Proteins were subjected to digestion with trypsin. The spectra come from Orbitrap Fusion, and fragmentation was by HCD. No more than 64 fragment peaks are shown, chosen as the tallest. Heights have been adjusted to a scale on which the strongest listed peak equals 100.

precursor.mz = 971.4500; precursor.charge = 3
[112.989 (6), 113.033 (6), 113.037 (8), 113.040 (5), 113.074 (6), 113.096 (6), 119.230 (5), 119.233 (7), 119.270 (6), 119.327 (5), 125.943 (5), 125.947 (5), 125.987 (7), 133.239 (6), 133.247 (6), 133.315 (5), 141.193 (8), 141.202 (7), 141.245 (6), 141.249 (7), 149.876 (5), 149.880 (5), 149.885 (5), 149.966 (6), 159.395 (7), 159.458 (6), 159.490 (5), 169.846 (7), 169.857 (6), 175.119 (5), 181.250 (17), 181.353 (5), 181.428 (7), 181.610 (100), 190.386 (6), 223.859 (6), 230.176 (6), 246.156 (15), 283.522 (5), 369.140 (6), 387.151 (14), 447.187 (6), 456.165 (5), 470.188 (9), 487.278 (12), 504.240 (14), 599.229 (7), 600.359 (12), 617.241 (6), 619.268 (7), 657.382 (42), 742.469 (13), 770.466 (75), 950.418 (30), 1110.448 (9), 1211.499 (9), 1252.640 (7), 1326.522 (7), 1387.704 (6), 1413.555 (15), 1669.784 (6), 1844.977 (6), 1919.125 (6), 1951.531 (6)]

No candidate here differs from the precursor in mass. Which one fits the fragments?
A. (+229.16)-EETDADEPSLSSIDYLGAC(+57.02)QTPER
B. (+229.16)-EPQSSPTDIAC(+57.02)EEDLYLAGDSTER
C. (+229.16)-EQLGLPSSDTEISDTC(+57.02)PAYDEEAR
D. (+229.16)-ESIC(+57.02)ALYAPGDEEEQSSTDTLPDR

Chosen: C ((+229.16)-EQLGLPSSDTEISDTC(+57.02)PAYDEEAR).

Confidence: 0.99
Labelled peaks:
- b5, 770.466
- b4, 657.382
- y8, 950.418
- y12, 1413.555
- y2, 246.156
- int(PSSD), 387.151
- y4, 504.240
- a5, 742.469
- b2, 487.278
- b3, 600.359
- y9, 1110.448
- y10, 1211.499
- y11, 1326.522
- y5, 619.268
- int(PSSDTE), 617.241
- int(PAYD), 447.187
- y1, 175.119